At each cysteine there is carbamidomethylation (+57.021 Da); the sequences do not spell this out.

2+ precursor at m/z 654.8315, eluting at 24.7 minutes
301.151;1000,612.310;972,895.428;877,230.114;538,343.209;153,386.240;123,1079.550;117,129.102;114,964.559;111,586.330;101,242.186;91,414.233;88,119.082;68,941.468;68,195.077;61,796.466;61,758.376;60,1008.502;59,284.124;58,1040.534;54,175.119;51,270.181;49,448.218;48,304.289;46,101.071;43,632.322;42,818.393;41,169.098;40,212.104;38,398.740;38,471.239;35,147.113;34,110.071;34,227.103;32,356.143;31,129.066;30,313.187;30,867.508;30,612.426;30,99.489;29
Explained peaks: 101.071 imm(Q); 169.098 int. PA; 175.119 y1; 212.104 b2-18; 230.114 b2; 284.124 b3-17; 301.151 b3; 313.187 int. QAI; 343.209 y3; 386.240 a4; 414.233 b4; 448.218 y9^2; 612.310 y6; 895.428 y9; 1079.550 y11
Top hit: TQAIPADPGDAPR (confidence 99%)
Elemental formula: C55H89N17O20; Calculated mass: 1307.6470 Da; Precursor mass error: +1.1 ppm; Backbone bonds with an ion: 6 of 12; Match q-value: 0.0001; Protein: Uncharacterized protein (TGGT1_212270, A0A125YX33); Position in protein: 80-92

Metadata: Material from Toxoplasma gondii GT1 was analysed. Peptides were generated by digestion with trypsin. Instrument for these spectra: Q Exactive.